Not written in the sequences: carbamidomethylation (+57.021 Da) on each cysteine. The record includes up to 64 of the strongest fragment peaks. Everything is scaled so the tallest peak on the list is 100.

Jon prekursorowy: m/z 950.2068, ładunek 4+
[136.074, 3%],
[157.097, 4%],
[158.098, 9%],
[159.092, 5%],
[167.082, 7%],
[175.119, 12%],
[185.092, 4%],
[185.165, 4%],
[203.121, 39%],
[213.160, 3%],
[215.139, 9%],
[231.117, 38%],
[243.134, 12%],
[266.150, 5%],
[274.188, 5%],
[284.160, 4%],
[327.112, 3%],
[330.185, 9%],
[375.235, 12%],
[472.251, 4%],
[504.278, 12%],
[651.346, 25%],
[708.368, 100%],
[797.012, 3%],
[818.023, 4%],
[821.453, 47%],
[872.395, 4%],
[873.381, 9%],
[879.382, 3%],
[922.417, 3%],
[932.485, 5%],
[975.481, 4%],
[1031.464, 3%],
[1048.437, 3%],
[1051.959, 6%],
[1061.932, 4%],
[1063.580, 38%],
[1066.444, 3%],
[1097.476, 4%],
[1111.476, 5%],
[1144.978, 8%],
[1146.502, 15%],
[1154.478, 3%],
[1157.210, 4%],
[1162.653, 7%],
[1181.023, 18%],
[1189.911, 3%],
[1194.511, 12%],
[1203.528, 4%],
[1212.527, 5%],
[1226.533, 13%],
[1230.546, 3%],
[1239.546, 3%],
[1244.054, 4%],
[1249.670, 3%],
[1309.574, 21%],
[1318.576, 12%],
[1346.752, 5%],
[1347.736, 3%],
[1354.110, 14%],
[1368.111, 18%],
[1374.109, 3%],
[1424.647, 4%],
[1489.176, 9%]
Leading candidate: MVVWDEDGFQ(deam)GRRHEFTAECPSVLELGFETVR (prob. 0.80)
Identified fragments:
708.368	y6+
821.453	y7+
203.121	a2+
1063.580	y9+
231.117	b2+
651.346	y5+
1309.574	b22-H2O++
1368.111	b23++
1146.502	b19++
1226.533	b20++
504.278	y4+
175.119	y1+
375.235	y3+
243.134	internal LE
1318.576	b22++
215.139	internal LE-CO
1489.176	b25++
330.185	b3+
1162.653	y10+
167.082	internal PS-H2O
159.092	Imm-W
932.485	y8-H2O+
274.188	y2+
266.150	internal PSV-H2O
185.092	internal PS
1424.647	b24++
185.165	internal VL-CO
818.023	b20+++
157.097	internal PS-CO
284.160	internal PSV
1249.670	y11+
213.160	internal VL
879.382	b22+++
922.417	b15++

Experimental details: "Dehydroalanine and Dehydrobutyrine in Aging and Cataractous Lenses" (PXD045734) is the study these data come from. Source species: Homo sapiens. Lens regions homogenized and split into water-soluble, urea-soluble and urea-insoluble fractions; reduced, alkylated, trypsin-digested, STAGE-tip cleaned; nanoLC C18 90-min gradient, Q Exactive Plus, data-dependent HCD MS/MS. Sample conditions: material: lens fiber cells; extract: urea-soluble fraction; lens region: inner nucleus. Proteins were digested with trypsin. Method used for fragmentation: HCD.